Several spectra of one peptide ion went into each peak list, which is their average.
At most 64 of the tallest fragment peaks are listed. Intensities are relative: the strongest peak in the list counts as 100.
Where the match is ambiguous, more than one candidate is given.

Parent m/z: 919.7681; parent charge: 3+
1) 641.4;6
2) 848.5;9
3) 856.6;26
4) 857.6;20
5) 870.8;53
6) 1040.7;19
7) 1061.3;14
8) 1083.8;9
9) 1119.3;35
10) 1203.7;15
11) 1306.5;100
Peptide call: EYEVTNQLLC[Carbamidomethyl]GSC[Carbamidomethyl]YIASQLYAFK
Match probability: 0.60
Alternatives: n/a
Annotation:
y5 641.4
y7 856.6
y9 1040.7
y10 1203.7
y19(2+) 1119.3
b22(2+) 1306.5

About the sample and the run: The sample derives from Plasmodium falciparum. The fragments were produced by CID. Fragment m/z values are accurate only to about 0.5.